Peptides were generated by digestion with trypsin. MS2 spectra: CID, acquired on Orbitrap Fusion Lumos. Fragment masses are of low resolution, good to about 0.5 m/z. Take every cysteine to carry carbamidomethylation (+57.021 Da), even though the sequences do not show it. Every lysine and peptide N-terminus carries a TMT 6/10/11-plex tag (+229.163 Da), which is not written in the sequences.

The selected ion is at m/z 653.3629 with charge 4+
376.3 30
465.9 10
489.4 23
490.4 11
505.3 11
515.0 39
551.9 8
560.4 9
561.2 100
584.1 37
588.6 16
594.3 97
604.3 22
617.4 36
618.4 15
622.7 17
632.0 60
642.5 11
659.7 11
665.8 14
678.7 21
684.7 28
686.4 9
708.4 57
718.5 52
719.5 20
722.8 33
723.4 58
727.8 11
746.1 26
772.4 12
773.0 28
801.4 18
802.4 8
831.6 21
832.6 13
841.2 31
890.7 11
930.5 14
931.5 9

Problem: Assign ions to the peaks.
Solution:
y1 +K: 376.3
y2 +L: 489.4
y3 +A: 560.4
y4 +G: 617.4
y5 +T: 718.5
y6 +I: 831.6
y7 +V: 930.5
y7++: 465.9
y9++ +VH: 584.1
y14+++: 604.3
b4: 686.4
b5 +D: 801.4
b10++: 722.8
b11++ +V: 772.4
b12++ +H: 841.2
b12+++: 561.2
b13++ +V: 890.7
b13+++: 594.3
b14+++ +I: 632.0
b17+++ +TGA: 708.4
y4 iso1: 618.4
y5 iso1: 719.5
b5 iso1: 802.4
y6 iso1: 832.6
y7 iso1: 931.5

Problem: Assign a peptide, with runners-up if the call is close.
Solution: {"LDLDDGRWEDVHVITGALK": "99%"}

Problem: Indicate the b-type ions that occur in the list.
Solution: b4, b5, b10, b11, b12, b13, b14 and b17.

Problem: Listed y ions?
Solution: y1, y2, y3, y4, y5, y6, y7, y9 and y14.

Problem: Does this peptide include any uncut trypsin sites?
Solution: Yes: after R7 (1 in all).

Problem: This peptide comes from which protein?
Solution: Rho GTPase-activating protein 27 (ARHGAP27, Q6ZUM4), residues 754 to 772.